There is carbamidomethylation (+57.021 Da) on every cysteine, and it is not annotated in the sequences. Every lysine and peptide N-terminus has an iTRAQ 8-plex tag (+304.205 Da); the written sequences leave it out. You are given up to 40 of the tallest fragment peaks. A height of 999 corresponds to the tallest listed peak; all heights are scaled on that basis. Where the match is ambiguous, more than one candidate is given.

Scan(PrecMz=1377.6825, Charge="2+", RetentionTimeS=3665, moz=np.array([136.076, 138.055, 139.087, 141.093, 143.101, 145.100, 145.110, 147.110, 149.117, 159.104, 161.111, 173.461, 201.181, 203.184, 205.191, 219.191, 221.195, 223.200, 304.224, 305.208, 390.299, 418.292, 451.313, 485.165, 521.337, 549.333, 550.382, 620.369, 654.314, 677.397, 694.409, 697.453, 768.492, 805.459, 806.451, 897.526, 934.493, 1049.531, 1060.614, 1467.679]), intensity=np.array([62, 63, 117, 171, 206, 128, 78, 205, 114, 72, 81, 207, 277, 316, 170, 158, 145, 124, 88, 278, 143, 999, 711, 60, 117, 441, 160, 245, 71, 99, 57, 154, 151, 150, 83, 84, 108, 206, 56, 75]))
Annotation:
451.31,y(1) +K
550.38,y(2) +V
697.45,y(3) +F
768.49,y(4) +A
897.53,y(5) +E
1060.61,y(6) +Y
418.29,b(1) +L
549.33,b(2) +M
620.37,b(3) +A
677.40,b(4) +G
805.46,b(5) +Q
934.49,b(6) +E
1049.53,b(7) +D
1467.68,b(11)
390.30,a(1)
521.34,a(2)
136.08,Imm-Y
Peptide: LMAGQEDSNGCINYEAFVK (confidence 99%)
Modified residues: only the fixed ones
Chemical formula: C105[13C]14H188N30[15N]2O38S2
Monoisotopic mass: 2753.3614 Da
Mass error: -4.0 ppm
Cleavages seen: 14 of 18
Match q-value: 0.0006
Neutral mass: 2753.350 Da
Residues the ladder does not order: S8-C11, I12-N13

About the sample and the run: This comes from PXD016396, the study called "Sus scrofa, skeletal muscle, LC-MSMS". This one is from Sus scrofa domesticus. The sample: run type: fraction series; strain: Duroc x Landrace x Large White crossbred; material: longissimus dorsi skeletal muscle; multiplexed diets: control (1.31% lysine), lysine deficiency (0.83% lysine), lysine rescue, pooled reference; fraction: 14. The proteins were cleaved with trypsin. Measured on Orbitrap Fusion (HCD).